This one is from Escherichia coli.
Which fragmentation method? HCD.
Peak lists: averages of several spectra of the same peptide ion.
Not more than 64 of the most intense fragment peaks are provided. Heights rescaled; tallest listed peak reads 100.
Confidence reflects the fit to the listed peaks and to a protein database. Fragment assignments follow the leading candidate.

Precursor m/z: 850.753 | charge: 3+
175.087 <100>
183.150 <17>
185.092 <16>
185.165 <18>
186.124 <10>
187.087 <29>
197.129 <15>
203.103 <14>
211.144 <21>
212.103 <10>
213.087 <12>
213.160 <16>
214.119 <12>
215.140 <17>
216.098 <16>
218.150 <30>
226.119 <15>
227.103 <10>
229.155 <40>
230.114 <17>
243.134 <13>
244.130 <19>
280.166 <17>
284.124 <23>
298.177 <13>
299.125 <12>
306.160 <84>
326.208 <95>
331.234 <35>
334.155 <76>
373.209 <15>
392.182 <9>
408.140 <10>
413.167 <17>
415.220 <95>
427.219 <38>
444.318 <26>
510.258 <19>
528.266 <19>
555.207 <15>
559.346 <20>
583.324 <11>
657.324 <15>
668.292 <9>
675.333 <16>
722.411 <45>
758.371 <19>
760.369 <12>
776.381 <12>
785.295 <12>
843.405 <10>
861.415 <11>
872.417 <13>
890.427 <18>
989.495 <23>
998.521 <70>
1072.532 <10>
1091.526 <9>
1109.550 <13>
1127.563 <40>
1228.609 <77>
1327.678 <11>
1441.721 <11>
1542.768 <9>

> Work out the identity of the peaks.
y2 218.150, y3 331.234, y4 444.318, y5 559.346, y6 722.411, y8 998.521, y9 1127.563, y10 1228.609, y11 1327.678, y12 1441.721, y13 1542.768, b2 334.155, b6 760.369, b7 861.415, b7-H2O 843.405, b9-H2O 1091.526, a2 306.160, PSL-H2O internal 280.166, PSL internal 298.177, YDI internal 392.182, EYD internal 408.140, PSLE internal 427.219, PSLET internal 528.266, FEYD internal 555.207, PSLETF internal 675.333

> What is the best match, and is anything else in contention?
FWPSLETFTNVTEFEYDILAK 99%

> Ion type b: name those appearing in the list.
b2, b6 and b7.

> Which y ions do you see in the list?
y2, y3, y4, y5, y6, y8, y9, y10, y11, y12 and y13.

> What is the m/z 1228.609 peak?
You are looking at y10 at m/z 1228.609, which corresponds to the last 10 residues (TEFEYDILAK), charge 1+.